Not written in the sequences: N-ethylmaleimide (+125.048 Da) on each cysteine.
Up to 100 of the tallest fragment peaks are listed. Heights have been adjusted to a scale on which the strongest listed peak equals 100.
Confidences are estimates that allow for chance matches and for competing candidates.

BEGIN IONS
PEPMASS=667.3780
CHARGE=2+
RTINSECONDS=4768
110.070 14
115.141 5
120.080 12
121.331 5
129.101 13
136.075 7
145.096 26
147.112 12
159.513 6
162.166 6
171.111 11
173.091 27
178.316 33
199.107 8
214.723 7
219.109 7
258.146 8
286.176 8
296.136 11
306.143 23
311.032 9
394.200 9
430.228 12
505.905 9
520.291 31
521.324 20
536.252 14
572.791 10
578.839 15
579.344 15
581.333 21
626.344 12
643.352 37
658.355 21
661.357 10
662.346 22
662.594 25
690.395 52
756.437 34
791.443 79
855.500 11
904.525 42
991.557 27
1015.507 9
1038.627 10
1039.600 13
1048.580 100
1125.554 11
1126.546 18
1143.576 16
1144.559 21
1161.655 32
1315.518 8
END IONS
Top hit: TALGSLTGIIMTR 99%
Mods: none
Chemical formula: C57H104N16O18S
Error: -1.6 ppm
Backbone bonds with an ion: 7 of 12
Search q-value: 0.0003
Marked peaks: y10 (1048.580) | y7 (791.443) | y6 (690.395) | y8 (904.525) | y11 (1161.655) | y4 (520.291) | y9 (991.557) | b2 (173.091) | a2 (145.096) | y11(2+) (581.333) | b5 (430.228) | b7-H2O (626.344) | internal-LG (171.111) | b3 (286.176) | internal-LGS (258.146)

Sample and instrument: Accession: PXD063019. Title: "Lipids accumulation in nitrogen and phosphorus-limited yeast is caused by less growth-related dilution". Organisms in this study: Yarrowia lipolytica and Rhodotorula toruloides. Sample conditions: strain: IFO0880; material: cells; method: label-free data-dependent acquisition, Orbitrap Fusion Lumos. The protein sample was treated with trypsin for digestion. Method used for fragmentation: HCD.